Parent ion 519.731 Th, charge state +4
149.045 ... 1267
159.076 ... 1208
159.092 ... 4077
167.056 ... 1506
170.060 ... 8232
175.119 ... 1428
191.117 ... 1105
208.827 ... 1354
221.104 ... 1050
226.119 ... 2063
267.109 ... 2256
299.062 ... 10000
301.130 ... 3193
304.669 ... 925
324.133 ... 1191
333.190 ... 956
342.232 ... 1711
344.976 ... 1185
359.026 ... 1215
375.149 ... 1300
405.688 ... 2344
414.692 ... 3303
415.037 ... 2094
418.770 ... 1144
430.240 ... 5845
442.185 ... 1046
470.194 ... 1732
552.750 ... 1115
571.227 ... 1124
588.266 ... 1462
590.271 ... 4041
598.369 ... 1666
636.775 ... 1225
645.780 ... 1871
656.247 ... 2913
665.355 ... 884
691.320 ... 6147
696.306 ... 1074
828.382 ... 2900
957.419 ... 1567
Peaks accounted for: {"175.12": "y1 +R", "333.19": "y3 +TG", "430.24": "y4 +P", "590.27": "y5 +C(cam)", "691.32": "y6 +T", "828.38": "y7 +H", "414.69": "y7^2", "957.42": "y8 +E", "552.75": "y9^2 +F", "588.27": "y10^2 +A", "645.78": "y11^2 +D", "405.69": "y7-18^2", "636.78": "y11-18^2", "442.19": "b7-18^2", "159.08": "int TG", "267.11": "int HE", "301.13": "int YH", "324.13": "int HEG", "159.09": "immonium W"}
Likeliest peptide: WYHEGLDAFEHTC(cam)PTGR 99%
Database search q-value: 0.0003
Measured neutral mass: 2074.895 Da

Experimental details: Protease used: trypsin. The instrument was Q Exactive, and the fragmentation method was HCD.